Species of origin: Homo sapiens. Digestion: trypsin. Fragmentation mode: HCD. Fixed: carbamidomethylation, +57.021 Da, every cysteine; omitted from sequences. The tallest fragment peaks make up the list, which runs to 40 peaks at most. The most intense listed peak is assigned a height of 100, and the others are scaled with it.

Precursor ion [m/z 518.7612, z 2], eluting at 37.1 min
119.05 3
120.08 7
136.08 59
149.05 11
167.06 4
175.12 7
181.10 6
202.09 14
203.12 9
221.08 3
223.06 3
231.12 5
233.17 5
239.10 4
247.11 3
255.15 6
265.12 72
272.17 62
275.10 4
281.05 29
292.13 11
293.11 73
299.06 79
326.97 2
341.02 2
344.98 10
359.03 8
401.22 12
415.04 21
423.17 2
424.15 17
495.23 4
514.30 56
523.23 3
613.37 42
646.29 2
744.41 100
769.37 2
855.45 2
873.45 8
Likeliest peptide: YQ(deam)MVLEPR, 0.99
Modifications: deamidation on Q2 | Elemental formula: C46H73N11O14S | Theoretical neutral mass: 1035.5059 Da | Mass error: +1.9 ppm | Matched intensity: 70% | Source protein: Ephrin type-A receptor 1 (EPHA1, P21709) | Position in protein: 493-500 | Order taken from the database: none
Peak labels:
119.05 3 unknown
120.08 7 unknown
136.08 59 imm. Y
149.05 11 unknown
167.06 4 unknown
175.12 7 y1
181.10 6 unknown
202.09 14 unknown
203.12 9 internal MV-CO
221.08 3 unknown
223.06 3 unknown
231.12 5 internal MV
233.17 5 unknown
239.10 4 unknown
247.11 3 unknown
255.15 6 y2-NH3
265.12 72 a2
272.17 62 y2
275.10 4 b2-H2O
281.05 29 unknown
292.13 11 unknown
293.11 73 b2
299.06 79 unknown
326.97 2 unknown
341.02 2 unknown
344.98 10 unknown
359.03 8 unknown
401.22 12 y3
415.04 21 unknown
423.17 2 unknown
424.15 17 b3
495.23 4 a4
514.30 56 y4
523.23 3 b4
613.37 42 y5
646.29 2 unknown
744.41 100 y6
769.37 2 unknown
855.45 2 y7-H2O
873.45 8 y7